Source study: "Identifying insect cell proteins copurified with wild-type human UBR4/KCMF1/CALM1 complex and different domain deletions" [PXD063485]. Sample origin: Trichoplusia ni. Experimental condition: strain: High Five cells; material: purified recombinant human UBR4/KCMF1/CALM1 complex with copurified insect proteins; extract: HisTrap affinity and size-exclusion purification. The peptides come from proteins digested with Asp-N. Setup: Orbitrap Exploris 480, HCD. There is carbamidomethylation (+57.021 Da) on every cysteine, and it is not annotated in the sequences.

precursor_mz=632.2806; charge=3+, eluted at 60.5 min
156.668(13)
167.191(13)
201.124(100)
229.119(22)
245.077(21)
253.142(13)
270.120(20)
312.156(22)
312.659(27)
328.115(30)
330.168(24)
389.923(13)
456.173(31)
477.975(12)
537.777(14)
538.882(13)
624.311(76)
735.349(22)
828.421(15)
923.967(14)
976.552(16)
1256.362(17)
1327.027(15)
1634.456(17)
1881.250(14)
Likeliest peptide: DLTLDEEPDDQPSVAHN
Est. probability: 0.90
Competing matches: none
PTMs: none; Error: -1.5 ppm; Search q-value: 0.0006; Observed mass: 1893.820 Da; Order not fixed by the main ion series: D1-L2, L4-Q11, P12-A15, H16-N17
Explained peaks: {"y2": 270.120, "y6": 624.311, "y6 2+": 312.659, "b2": 229.119, "b3": 330.168, "y7-NH3": 735.349, "b3-H2O": 312.156, "a2": 201.124, "internal DE": 245.077, "internal PDD": 328.115, "internal PDDQ": 456.173}